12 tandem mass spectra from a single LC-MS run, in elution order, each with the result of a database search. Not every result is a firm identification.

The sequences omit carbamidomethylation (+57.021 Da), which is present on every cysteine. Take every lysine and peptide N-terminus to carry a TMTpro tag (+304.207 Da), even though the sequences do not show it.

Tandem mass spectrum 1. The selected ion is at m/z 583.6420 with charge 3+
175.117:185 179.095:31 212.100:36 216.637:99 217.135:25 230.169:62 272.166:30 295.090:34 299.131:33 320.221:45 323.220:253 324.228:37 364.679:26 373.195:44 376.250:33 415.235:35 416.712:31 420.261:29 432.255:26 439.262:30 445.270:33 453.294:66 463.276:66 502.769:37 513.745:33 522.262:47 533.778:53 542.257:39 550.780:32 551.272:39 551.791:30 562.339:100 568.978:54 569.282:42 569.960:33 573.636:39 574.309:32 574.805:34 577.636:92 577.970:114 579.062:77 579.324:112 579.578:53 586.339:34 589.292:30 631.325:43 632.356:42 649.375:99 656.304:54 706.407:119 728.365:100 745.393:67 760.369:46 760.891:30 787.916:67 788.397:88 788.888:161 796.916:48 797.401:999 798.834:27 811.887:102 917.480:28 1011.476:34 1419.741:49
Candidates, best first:
1. ASVSGPNSPSETRR - 0.99
Backbone bonds with an ion: 8 of 13
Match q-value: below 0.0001
Observed mass: 1747.904 Da
Ions assigned:
  175.117 y1
  706.407 b5
  577.970 prec-NH3(3+)
  728.365 y6-NH3
  216.637 y3(2+)
  649.375 b4
  577.636 prec-H2O(3+)
  745.393 y6
  787.916 b13(2+)
  463.276 b2
  522.262 y9(2+)
  373.195 y6(2+)
  631.325 y5-NH3
  542.257 y10-NH3(2+)
  415.235 y3-NH3
  299.131 internal PNS
  513.745 y9-NH3(2+)
  376.250 b1
  445.270 b2-H2O
  550.780 y10(2+)
  416.712 y7(2+)

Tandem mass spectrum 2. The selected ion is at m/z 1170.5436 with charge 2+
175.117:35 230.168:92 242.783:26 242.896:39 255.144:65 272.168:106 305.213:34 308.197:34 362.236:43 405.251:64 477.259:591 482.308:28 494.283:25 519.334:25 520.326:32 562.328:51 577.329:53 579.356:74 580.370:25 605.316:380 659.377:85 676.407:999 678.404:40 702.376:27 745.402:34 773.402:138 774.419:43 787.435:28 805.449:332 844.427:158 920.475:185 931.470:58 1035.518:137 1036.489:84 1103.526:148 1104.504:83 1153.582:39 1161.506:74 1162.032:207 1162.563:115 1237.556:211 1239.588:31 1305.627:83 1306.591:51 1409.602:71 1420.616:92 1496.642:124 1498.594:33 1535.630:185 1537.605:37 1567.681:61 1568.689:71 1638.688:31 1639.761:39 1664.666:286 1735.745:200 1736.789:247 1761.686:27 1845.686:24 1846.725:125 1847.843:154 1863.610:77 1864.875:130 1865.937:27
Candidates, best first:
1. GDQPAASGDSDDDEPPPLPR - 0.99
Backbone bonds with an ion: 15 of 19
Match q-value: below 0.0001
Source protein: Membrane-associated progesterone receptor component 1 (PGRMC1, O00264)
Protein positions: 48-67
Observed mass: 2339.073 Da
Ions assigned:
  676.407 y6
  477.259 b2
  605.316 b3
  805.449 y7
  1664.666 b14
  1237.556 y11
  1162.032 prec-NH3(2+)
  1735.745 y17
  920.475 y8
  1535.630 b13
  1103.526 b9
  773.402 b5
  1496.642 y14
  272.168 y2
  1420.616 b12
  659.377 y6-NH3
  579.356 y5
  1409.602 y13
  1568.689 y15+i
  255.144 y2-NH3
  1567.681 y15
  931.470 b7
  577.329 a3
  562.328 y5-NH3
  362.236 b1
  175.117 y1
  305.213 tag ion
  308.197 internal PPL
  1638.688 y16
  482.308 y4
  787.435 y7-H2O
  702.376 b4

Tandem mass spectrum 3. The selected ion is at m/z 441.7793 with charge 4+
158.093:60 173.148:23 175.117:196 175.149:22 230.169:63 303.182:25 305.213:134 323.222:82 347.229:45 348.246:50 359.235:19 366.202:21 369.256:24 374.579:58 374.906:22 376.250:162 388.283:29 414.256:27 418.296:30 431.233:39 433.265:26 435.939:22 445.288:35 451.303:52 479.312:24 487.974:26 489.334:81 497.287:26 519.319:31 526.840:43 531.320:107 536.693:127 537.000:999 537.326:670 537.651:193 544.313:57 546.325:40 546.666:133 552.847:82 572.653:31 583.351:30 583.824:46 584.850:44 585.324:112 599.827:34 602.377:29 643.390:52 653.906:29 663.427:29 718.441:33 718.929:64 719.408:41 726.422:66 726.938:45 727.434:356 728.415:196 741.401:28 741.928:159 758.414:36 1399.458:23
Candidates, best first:
1. KLRDVLQQR - 0.90
Backbone bonds with an ion: 7 of 8
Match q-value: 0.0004
Source protein: Heat shock protein 75 kDa, mitochondrial (TRAP1, Q12931)
Protein positions: 413-421
Observed mass: 1763.088 Da
Ions assigned:
  175.117 y1
  305.213 tag ion
  552.847 b4-NH3(2+)
  158.093 y1-NH3
  374.579 b4(3+)
  544.313 y4
  643.390 y5
  431.233 y3
  758.414 y6
  445.288 b6(3+)
  602.377 b5-NH3(2+)
  741.401 y6-NH3
  487.974 b7(3+)
  303.182 y2
  369.256 b1(2+)

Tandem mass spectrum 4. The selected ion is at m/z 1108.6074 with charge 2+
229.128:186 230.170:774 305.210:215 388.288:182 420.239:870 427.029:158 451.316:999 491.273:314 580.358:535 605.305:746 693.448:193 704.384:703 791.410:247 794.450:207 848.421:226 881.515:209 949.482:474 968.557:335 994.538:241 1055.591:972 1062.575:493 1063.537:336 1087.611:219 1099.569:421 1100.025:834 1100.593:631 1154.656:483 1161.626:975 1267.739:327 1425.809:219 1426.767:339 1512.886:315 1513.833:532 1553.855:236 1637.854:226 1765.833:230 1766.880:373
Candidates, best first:
1. DANVSGTLVSSSTLEK - 0.99
Backbone bonds with an ion: 14 of 15
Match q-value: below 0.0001
Source protein: PRKC apoptosis WT1 regulator protein (PAWR, Q96IZ0)
Protein positions: 255-270
Observed mass: 2215.200 Da
Ions assigned:
  451.316 y1
  1161.626 b9
  1055.591 y7
  420.239 b1
  605.305 b3
  704.384 b4
  580.358 y2
  1062.575 b8
  1154.656 y8
  949.482 b7
  968.557 y6
  1267.739 y9
  491.273 b2
  791.410 b5
  848.421 b6
  1425.809 y11
  305.210 tag ion
  881.515 y5
  693.448 y3

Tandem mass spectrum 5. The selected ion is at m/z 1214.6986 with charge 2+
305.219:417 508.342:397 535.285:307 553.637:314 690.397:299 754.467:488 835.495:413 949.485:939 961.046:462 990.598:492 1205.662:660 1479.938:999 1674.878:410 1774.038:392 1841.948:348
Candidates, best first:
1. TEWLDGKHVVFGK - 0.90
Backbone bonds with an ion: 5 of 12
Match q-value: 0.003
Observed mass: 2427.383 Da
Ions assigned:
  1479.938 y8
  949.485 b5
  990.598 y6
  754.467 y4
  961.046 b11(2+)
  508.342 y2
  1774.038 b10

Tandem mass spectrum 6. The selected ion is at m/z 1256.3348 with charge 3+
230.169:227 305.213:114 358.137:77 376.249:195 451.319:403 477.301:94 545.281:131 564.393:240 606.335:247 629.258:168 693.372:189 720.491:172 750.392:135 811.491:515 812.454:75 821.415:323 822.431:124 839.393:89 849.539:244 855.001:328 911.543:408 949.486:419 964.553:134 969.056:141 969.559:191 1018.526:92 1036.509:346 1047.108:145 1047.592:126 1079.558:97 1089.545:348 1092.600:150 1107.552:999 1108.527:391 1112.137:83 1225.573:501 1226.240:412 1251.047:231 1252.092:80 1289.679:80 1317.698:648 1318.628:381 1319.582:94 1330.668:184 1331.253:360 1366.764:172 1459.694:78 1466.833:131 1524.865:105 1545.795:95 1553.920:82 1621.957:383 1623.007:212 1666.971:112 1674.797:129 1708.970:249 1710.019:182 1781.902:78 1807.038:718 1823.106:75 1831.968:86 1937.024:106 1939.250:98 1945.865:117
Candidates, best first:
1. ATESGAQSAPLPMEGVDISPKQDEGVLK - 0.99
Backbone bonds with an ion: 22 of 27
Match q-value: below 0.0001
Source protein: Peptidyl-prolyl cis-trans isomerase FKBP4 (FKBP4, Q02790)
Protein positions: 8-35
Observed mass: 3765.983 Da
Ions assigned:
  1107.552 b9
  1317.698 b11
  811.491 y9(2+)
  949.486 b7
  911.543 y11(2+)
  451.319 y1
  1621.957 y9
  1089.545 b9-H2O
  1036.509 b8
  855.001 y10(2+)
  821.415 b6
  1708.970 y10
  606.335 b3
  849.539 y5
  564.393 y2
  376.249 b1
  969.559 y12(2+)+i
  693.372 b4
  720.491 y4
  629.258 internal PMEGVD
  1092.600 y7
  1047.108 y14(2+)
  969.056 y12(2+)
  750.392 b5
  964.553 y6
  1674.797 b14
  305.213 tag ion
  1079.558 a9
  1545.795 b13
  477.301 b2
  1018.526 b8-H2O

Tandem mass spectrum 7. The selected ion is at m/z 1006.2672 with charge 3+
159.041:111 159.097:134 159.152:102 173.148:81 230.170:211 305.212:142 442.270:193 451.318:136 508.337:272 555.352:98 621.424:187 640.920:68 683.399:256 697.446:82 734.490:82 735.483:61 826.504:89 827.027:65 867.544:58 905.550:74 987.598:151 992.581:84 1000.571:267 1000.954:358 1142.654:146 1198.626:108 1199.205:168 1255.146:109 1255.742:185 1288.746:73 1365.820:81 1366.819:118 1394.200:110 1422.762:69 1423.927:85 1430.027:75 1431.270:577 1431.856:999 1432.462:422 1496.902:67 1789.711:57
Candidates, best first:
1. HLQLAIRNDEELNKLLGK - 0.90
Backbone bonds with an ion: 9 of 17
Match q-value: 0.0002
Observed mass: 3015.780 Da
Ions assigned:
  508.337 y2
  1000.571 prec-NH3(3+)
  683.399 b9(2+)
  442.270 b1
  621.424 y3
  305.212 tag ion
  451.318 y1
  555.352 b2
  826.504 y9(2+)
  734.490 y4
  640.920 y6(2+)
  867.544 b5

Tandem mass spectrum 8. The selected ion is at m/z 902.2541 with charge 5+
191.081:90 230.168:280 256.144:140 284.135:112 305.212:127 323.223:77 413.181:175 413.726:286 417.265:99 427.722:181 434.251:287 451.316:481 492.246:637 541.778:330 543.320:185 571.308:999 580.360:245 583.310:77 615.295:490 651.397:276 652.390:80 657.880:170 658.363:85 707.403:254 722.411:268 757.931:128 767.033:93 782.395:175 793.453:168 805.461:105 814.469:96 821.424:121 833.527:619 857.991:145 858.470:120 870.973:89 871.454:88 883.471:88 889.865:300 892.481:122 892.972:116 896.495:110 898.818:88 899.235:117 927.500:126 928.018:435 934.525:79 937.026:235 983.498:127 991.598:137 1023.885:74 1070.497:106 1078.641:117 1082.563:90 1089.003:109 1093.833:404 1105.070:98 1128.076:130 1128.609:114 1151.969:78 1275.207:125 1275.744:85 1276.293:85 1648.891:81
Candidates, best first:
1. EHPWEVM[+15.9949]PDLYFYRDPEEIEKEEQAAAEK - 0.90
Backbone bonds with an ion: 13 of 28
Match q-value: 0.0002
Observed mass: 4506.234 Da
Ions assigned:
  571.308 b2
  492.246 b5(2+)
  615.295 b7(2+)
  451.316 y1
  541.778 b6(2+)
  434.251 b1
  651.397 y3
  580.360 y2
  543.320 a2
  427.722 b4(2+)
  413.181 internal PWE
  793.453 y5
  983.498 b5
  305.212 tag ion
  927.500 y11(2+)
  1105.070 y14(2+)
  767.033 b15(3+)
  1082.563 b6
  870.973 y10(2+)

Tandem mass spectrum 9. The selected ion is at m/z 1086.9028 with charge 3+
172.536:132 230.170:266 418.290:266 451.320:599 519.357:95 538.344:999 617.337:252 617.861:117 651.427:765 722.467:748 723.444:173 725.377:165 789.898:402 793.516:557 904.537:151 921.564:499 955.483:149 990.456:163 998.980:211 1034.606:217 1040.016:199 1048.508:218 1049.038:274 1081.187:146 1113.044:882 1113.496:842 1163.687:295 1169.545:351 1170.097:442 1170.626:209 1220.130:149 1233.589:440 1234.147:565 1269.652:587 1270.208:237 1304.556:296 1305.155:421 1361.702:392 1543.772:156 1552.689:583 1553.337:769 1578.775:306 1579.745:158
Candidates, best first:
1. LTESINRDSEEPFSSVEIQAALSK - 0.99
Backbone bonds with an ion: 14 of 23
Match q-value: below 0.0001
Source protein: DNA replication licensing factor MCM3 (MCM3, P25205)
Protein positions: 768-791
Observed mass: 3257.687 Da
Ions assigned:
  538.344 y2
  1113.044 b17(2+)
  651.427 y3
  722.467 y4
  451.320 y1
  793.516 y5
  921.564 y6
  1233.589 b19(2+)
  789.898 b11(2+)
  1361.702 y22-H2O(2+)
  1578.775 b11
  1163.687 y8
  418.290 b1
  617.337 b8(2+)
  1048.508 b16(2+)
  998.980 b15(2+)
  1040.016 b16-NH3(2+)
  725.377 b10(2+)
  990.456 b15-NH3(2+)
  904.537 y6-NH3
  955.483 b14(2+)

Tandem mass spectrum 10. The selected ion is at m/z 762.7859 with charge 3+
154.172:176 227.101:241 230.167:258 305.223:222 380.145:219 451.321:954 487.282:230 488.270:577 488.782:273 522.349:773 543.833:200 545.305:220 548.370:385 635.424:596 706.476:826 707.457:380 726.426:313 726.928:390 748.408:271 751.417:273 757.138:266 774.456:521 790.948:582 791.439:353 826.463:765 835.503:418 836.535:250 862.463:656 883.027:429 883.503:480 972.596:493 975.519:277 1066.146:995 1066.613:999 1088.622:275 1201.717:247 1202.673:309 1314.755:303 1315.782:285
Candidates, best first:
1. AVSEGNLLLLHEALAK - 0.99
Backbone bonds with an ion: 10 of 15
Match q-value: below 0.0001
Source protein: PCI domain-containing protein 2 (PCID2, Q5JVF3)
Protein positions: 285-300
Observed mass: 2285.336 Da
Ions assigned:
  451.321 y1
  706.476 y4
  522.349 y2
  826.463 b13(2+)
  862.463 b6
  790.948 b12(2+)
  972.596 y6
  883.027 b14(2+)
  726.928 b11(2+)+i
  726.426 b11(2+)
  1088.622 b8
  748.408 b5
  1201.717 b9

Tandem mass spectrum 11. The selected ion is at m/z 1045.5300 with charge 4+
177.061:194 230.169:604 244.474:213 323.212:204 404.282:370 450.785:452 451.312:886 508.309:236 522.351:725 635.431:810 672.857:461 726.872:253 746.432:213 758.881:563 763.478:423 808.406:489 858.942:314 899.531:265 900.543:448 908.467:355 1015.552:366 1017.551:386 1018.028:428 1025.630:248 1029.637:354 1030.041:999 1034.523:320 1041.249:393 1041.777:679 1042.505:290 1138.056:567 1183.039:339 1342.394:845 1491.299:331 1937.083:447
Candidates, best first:
1. M[+15.9949]MVDKDGDVTVTNDGATILSMMDVDHQIAK - 0.60
2. MM[+15.9949]VDKDGDVTVTNDGATILSMMDVDHQIAK - 0.30
These differ only in where the modification sits.
Observed mass: 4178.091 Da
Ions assigned for the first candidate:
  451.312 y1
  635.431 y3
  522.351 y2
  758.881 b8(2+)
  808.406 b9(2+)
  672.857 b6(2+)
  450.785 y5(2+)
  900.543 y5
  763.478 y4
  1041.249 prec-NH3(4+)
  1017.551 y16(2+)
  908.467 b11(2+)
  858.942 b10(2+)

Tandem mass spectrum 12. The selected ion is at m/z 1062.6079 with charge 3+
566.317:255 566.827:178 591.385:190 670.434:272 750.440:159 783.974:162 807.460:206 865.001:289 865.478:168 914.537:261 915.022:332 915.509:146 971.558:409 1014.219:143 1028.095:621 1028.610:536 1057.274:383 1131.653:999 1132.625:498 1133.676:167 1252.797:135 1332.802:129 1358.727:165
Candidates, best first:
1. LKAFLASPEYVNLPINGNGKQ - 0.90
Backbone bonds with an ion: 9 of 20
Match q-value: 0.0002
Source protein: Glutathione S-transferase P (GSTP1, P09211)
Protein positions: 190-210
Observed mass: 3184.802 Da
Ions assigned:
  1131.653 y8
  1028.095 b13(2+)
  971.558 b12(2+)
  865.001 b10(2+)
  670.434 b7(2+)
  914.537 b11(2+)
  566.317 y8(2+)
  807.460 y5
  591.385 b5(2+)
  750.440 y4
  1252.797 b6

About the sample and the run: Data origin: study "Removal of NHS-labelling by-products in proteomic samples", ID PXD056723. Organisms in this study: Homo sapiens and Bos taurus. The sample: strain: Expi293; material: cell line tryptic peptides; treatment: Tris quench. The digestion used trypsin. For these measurements the instrument was Orbitrap Ascend and fragmentation was done by HCD.